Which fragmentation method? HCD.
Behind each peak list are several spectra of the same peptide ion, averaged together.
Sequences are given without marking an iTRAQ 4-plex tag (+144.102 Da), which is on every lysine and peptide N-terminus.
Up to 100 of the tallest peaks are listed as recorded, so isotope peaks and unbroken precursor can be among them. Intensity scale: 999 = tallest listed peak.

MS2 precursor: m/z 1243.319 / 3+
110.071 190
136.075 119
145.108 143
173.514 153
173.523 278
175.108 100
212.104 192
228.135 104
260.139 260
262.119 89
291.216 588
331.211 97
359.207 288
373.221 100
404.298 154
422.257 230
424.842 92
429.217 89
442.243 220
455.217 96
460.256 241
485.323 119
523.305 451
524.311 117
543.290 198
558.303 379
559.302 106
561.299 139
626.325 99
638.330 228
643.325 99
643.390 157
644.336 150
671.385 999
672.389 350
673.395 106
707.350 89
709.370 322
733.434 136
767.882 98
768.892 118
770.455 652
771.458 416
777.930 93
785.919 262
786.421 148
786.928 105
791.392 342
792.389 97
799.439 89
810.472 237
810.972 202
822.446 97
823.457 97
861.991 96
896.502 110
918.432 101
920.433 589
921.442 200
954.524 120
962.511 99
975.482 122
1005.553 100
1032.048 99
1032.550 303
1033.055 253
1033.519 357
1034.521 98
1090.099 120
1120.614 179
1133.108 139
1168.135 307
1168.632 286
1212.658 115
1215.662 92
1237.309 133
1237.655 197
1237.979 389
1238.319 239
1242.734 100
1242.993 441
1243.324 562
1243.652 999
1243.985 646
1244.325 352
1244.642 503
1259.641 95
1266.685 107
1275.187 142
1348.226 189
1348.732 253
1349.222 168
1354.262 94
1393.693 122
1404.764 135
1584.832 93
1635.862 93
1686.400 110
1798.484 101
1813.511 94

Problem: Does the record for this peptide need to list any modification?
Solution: No.

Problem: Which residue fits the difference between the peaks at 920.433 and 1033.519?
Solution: The difference is 113.086, which corresponds to leucine or isoleucine (L/I), residue mass 113.084.

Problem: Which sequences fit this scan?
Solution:
* DVTTTEEIFNVASISANGDKNIGQLIADTMK - firm, 99%

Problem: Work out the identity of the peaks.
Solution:
mz,ion
145.11,intact tag
228.14,internal-NI
260.14,b1
262.12,internal-FN
291.22,y1
331.21,a2
359.21,b2
422.26,y2
442.24,b3-H2O
460.26,b3
523.31,y3
524.31,y3 iso1
543.29,b4-H2O
559.30,internal-NGDK
561.30,b4
638.33,y4
644.34,b5-H2O
709.37,y5
791.39,b6
792.39,b6 iso1
810.47,y12++
810.97,y12++ iso1
822.45,y6
823.46,y6 iso1
896.50,y14++
920.43,b7
921.44,b7 iso1
1032.55,y17++
1033.06,y17++ iso1
1033.52,b8
1034.52,b8 iso1
1120.61,y9
1168.14,y20++
1168.63,y20++ iso1
1237.31,p-H2O+++
1237.66,p-H2O+++ iso1
1237.98,p-H2O+++ iso2
1238.32,p-H2O+++ iso3
1243.32,p+++
1243.65,p+++ iso1
1243.99,p+++ iso2
1244.33,p+++ iso3
1348.23,y23++
1348.73,y23++ iso1
1349.22,y23++ iso2
1393.69,b11
1404.76,y24++

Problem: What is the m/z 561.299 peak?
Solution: m/z: 561.299 | Ion: b4 | Description: the first 4 residues (DVTT), charge 1+